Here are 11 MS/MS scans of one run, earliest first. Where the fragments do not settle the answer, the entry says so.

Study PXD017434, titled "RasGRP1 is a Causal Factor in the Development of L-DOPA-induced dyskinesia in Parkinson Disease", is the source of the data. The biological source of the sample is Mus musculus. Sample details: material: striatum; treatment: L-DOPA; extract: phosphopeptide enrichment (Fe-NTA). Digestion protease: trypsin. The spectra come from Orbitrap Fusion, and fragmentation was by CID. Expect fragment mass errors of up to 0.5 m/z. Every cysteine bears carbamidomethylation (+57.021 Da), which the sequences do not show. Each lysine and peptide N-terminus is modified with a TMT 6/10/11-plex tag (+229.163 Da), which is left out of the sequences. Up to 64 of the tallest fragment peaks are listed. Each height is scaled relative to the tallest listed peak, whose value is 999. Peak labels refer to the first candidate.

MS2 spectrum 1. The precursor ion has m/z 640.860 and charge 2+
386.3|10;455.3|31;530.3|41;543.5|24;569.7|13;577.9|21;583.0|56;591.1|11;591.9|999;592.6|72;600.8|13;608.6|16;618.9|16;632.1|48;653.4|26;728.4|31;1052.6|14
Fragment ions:
530.3,y3
728.4,y5
386.3,b1
455.3,b2-H3PO4
653.4,b4-H3PO4
591.9,precursor-H3PO4++
Peptide: RS[Phospho]PTPGK (90%)
Bonds covered: 3 of 6

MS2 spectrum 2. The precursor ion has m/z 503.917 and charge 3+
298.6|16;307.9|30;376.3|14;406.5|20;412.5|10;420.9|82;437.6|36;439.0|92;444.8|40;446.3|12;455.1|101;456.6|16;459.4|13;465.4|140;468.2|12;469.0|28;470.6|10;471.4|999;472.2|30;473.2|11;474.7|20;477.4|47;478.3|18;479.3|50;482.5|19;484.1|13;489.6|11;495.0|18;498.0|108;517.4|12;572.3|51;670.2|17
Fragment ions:
477.4,y2
307.9,y3++
420.9,y5++
455.1,y6-H3PO4++
572.3,b4-H3PO4
471.4,precursor-H3PO4+++
498.0,precursor-H2O+++
478.3,y2 isotope
Peptide: SEGS[Phospho]PEHTK (95%)
Bonds covered: 3 of 8

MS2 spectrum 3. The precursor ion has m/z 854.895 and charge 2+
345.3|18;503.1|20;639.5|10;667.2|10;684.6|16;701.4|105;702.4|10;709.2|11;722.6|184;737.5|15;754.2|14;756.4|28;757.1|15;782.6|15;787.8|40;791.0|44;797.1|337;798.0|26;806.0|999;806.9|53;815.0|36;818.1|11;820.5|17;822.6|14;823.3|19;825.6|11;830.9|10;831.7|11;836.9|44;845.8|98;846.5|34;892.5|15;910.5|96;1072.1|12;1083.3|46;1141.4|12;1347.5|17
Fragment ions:
701.4,y7
910.5,b7-H3PO4
806.0,precursor-H3PO4++
845.8,precursor-H2O++
702.4,y7 isotope
Peptide: DQGHSSS[Phospho]PTGSLAR (70%); DQGHSS[Phospho]SPTGSLAR (15%)
Positional isomers that this scan does not fully resolve.

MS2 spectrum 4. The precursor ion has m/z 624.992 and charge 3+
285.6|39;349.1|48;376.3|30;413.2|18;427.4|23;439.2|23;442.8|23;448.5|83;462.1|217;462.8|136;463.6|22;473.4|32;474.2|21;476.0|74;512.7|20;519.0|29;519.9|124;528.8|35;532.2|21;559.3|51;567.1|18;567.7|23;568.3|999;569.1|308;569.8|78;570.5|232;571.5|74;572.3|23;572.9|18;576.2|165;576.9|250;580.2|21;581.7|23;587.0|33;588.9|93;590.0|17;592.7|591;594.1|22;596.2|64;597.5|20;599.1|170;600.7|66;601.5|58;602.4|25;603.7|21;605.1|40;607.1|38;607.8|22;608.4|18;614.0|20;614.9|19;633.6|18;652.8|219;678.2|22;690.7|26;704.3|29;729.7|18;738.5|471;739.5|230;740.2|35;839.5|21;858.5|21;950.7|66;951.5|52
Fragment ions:
376.3,y1
473.4,y2
570.5,y3
738.5,y5
427.4,y6++
950.7,y7
476.0,y7++
588.9,y9++
568.3,b8++
652.8,b10++
462.1,b7-H3PO4++ or b6++
592.7,precursor-H3PO4+++
571.5,y3 isotope
739.5,y5 isotope
Peptide: SGRS[Phospho]PEPDPAPPK (90%); S[Phospho]GRSPEPDPAPPK (10%)
Positional isomers that this scan does not fully resolve.
Bonds covered: 7 of 12

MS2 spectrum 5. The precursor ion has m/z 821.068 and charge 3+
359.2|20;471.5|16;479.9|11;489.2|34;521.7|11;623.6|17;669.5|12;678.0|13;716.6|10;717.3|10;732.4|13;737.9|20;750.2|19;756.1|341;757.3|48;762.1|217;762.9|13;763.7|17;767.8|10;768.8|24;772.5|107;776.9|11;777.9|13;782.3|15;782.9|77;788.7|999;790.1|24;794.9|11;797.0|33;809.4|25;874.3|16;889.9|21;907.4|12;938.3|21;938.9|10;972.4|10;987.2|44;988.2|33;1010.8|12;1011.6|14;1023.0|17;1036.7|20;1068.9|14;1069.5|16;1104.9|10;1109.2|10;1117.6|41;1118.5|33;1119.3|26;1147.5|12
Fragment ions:
489.2,y4
987.2,b13++
772.5,b10-H2O++
938.3,b13-H3PO4++
788.7,precursor-H3PO4+++
Peptide: EKPAGSPIRS[Phospho]S[Phospho]EDVSQR (40%); EKPAGS[Phospho]PIRS[Phospho]SEDVSQR (25%); EKPAGS[Phospho]PIRSS[Phospho]EDVSQR (20%)
Positional isomers that this scan does not fully resolve.

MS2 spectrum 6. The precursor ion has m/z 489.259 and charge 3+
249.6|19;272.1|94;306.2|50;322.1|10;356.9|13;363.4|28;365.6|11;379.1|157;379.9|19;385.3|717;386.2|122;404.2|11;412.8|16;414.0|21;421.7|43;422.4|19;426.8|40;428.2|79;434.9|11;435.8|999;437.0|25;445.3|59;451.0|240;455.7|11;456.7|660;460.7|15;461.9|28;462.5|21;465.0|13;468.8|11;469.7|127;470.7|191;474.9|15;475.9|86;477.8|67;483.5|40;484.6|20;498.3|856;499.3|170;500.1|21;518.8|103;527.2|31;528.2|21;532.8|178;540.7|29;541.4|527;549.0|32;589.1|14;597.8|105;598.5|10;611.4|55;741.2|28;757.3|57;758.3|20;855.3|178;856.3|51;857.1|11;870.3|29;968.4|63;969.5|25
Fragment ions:
272.1,y2
385.3,y3
498.3,y4
611.4,y5
306.2,y5++
363.4,y6++
741.2,b5
855.3,b6
428.2,b6++
968.4,b7
541.4,b8++
757.3,b6-H3PO4
379.1,b6-H3PO4++
435.8,b7-H3PO4++
475.9,b7-H2O++
549.0,b9-H3PO4++
527.2,a3
597.8,b9++ or b10-H3PO4++
456.7,precursor-H3PO4+++
386.2,y3 isotope
499.3,y4 isotope
758.3,b6-H3PO4 isotope
856.3,b6 isotope
969.5,b7 isotope
Peptide: SAS[Phospho]ADNLILPR (80%); S[Phospho]ASADNLILPR (20%)
Positional isomers that this scan does not fully resolve.

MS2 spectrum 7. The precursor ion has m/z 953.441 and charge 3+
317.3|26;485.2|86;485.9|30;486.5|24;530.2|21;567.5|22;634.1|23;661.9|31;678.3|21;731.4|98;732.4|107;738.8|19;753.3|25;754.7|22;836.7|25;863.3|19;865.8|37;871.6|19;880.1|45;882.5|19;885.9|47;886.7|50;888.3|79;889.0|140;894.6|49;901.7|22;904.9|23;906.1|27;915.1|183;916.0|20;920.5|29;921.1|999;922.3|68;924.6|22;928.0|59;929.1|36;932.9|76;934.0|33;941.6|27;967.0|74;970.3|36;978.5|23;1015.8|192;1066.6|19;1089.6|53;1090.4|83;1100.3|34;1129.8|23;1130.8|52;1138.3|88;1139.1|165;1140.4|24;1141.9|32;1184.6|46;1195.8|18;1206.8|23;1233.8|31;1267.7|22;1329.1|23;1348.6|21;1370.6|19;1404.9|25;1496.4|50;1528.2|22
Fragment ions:
731.4,y4
1090.4,y17++
1138.3,y18++
317.3,b1
732.4,b12++
871.6,y6-H3PO4
1089.6,y18-H3PO4++
1015.8,b17-H3PO4++
485.2,b3-H3PO4 or y6++
921.1,precursor-H3PO4+++
Peptide: SVS[Phospho]PGVTQAVVEEHCAS[Phospho]PEEK (75%); S[Phospho]VSPGVTQAVVEEHCAS[Phospho]PEEK (5%)
Positional isomers that this scan does not fully resolve.

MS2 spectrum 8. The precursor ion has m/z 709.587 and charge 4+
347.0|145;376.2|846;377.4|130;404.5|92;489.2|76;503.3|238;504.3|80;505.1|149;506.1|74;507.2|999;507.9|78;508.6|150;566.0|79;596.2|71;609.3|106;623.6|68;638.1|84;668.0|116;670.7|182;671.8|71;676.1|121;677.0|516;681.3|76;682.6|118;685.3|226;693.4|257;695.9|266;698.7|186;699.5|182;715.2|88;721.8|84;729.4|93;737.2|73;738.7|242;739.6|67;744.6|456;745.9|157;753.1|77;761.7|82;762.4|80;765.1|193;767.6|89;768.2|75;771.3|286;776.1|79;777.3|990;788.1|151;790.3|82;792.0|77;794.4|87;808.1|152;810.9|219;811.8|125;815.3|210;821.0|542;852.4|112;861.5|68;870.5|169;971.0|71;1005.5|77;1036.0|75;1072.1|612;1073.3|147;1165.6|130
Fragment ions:
376.2,y1
507.2,y2
693.4,y3
765.1,y17+++
870.5,b13++
971.0,b15++
1072.1,b17++
489.2,y2-H2O
790.3,y4-H2O
861.5,b13-H2O++
1005.5,b16-H2O++
808.1,y18+++ or y4
685.3,precursor-H3PO4++++
377.4,y1 isotope
Peptide: IAELEEERS[Phospho]QGSTSNSDWMK (50%); IAELEEERSQGS[Phospho]TSNSDWMK (30%); IAELEEERSQGST[Phospho]SNSDWMK (10%); IAELEEERSQGSTS[Phospho]NSDWMK (5%)
Positional isomers that this scan does not fully resolve.

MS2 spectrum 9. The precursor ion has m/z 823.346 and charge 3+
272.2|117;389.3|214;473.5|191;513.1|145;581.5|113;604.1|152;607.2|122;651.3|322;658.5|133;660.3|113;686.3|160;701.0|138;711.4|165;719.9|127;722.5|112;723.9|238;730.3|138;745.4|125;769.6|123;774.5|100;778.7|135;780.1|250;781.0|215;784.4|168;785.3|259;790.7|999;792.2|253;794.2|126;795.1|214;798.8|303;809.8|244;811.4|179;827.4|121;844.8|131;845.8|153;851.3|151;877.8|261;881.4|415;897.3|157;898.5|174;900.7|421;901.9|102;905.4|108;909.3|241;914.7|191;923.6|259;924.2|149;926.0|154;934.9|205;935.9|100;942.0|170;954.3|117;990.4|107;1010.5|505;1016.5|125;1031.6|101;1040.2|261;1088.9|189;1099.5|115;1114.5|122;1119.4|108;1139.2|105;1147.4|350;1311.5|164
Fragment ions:
389.3,y3
651.3,y5
881.4,y7
1010.5,y8
686.3,b4
914.7,b6
1311.5,b9
844.8,b12++
909.3,b13++
1147.4,b17++
607.2,b9-H3PO4++
745.4,b11-H3PO4++
900.7,b13-H2O++
1031.6,b15-H2O++
790.7,precursor-H3PO4+++
Peptide: TPEELDDS[Phospho]DFETEDFDVR (80%); T[Phospho]PEELDDSDFETEDFDVR (15%)
Positional isomers that this scan does not fully resolve.

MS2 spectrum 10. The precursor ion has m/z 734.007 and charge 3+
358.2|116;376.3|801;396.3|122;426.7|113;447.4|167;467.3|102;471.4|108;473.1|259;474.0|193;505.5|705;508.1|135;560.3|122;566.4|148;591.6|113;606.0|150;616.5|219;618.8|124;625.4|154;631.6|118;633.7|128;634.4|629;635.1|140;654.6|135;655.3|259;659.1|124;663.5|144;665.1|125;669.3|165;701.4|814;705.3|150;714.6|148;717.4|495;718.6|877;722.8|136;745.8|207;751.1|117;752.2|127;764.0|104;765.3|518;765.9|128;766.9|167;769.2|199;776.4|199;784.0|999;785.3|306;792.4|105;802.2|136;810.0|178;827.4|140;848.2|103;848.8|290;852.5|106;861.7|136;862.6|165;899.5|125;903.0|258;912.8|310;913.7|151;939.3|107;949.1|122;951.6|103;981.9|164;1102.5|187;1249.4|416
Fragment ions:
376.3,y1
505.5,y2
634.4,y3
765.3,y4
951.6,y5
358.2,b1
769.2,b4
1249.4,b8
625.4,b8++
718.6,b9++
784.0,b10++
912.8,b12++
669.3,b9-H3PO4++
616.5,b8-H2O++ or y3-H2O
701.4,precursor-H3PO4+++
Peptide: QPS[Phospho]FTYSEWMEEK (75%); QPSFTY[Phospho]SEWMEEK (10%); QPSFT[Phospho]YSEWMEEK (10%)
Positional isomers that this scan does not fully resolve.

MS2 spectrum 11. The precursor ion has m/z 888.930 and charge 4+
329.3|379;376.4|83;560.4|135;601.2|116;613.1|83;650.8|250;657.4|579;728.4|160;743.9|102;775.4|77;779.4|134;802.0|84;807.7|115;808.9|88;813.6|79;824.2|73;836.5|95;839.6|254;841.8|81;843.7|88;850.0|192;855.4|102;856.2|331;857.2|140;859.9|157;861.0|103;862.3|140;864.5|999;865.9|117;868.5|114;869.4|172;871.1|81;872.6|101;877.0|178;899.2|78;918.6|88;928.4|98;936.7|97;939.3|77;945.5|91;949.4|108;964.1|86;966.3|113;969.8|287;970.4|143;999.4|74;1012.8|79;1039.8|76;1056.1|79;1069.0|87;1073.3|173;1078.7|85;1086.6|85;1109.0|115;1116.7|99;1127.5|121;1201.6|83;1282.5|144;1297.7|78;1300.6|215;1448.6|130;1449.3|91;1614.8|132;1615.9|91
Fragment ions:
560.4,y3
657.4,y4
329.3,y4++
728.4,y5
970.4,y17++
813.6,b5
1086.6,b8
1201.6,b9
1300.6,b10
650.8,b10++
743.9,b12++
1614.8,b13
856.2,b14++
949.4,b16++
999.4,b17++
1109.0,b19++
872.6,y16-H3PO4++
928.4,y7 or b6
1127.5,y20++ or y21-H3PO4++
1448.6,b26++ or b27-H3PO4++
864.5,precursor-H3PO4++++
1615.9,b13 isotope
Peptide: LIDLEDSADVGEQPGEVGYSGS[Phospho]PAEAPPSK (70%); LIDLEDSADVGEQPGEVGYS[Phospho]GSPAEAPPSK (15%)
Positional isomers that this scan does not fully resolve.